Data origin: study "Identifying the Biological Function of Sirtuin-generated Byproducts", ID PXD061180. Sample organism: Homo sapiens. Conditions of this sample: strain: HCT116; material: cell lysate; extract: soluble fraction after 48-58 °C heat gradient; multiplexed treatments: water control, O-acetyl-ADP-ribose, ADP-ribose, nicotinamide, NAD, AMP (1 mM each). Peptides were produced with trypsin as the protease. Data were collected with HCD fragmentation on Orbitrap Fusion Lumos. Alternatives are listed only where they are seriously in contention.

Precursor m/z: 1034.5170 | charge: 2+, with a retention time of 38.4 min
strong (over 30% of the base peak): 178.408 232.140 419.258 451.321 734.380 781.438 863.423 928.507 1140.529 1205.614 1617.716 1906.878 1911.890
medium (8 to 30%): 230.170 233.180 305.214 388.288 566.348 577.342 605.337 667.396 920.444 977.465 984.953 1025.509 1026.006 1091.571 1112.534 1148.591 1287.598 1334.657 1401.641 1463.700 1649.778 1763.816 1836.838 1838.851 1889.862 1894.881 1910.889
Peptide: (+304.21)-NWEEGGYFNTDK(+304.21)
Est. probability: 99%
Organism: Homo sapiens
Neutral mass: 2067.019 Da
Residues whose order the peaks leave open: none
Explained peaks:
mz,ion
451.321,y1 +K(+304.21)
566.348,y2 +D
667.396,y3 +T
781.438,y4 +N
928.507,y5 +F
1091.571,y6 +Y
1148.591,y7 +G
1205.614,y8 +G
1334.657,y9 +E
1463.700,y10 +E
1649.778,y11 +W
419.258,b1 +(+304.21)-N
605.337,b2 +W
734.380,b3 +E
863.423,b4 +E
920.444,b5 +G
977.465,b6 +G
1140.529,b7 +Y
1287.598,b8 +F
1401.641,b9 +N
1617.716,b11 +TD
577.342,a2
1112.534,a7
1025.509,p-18^2
1026.006,p-17^2
305.214,whole tag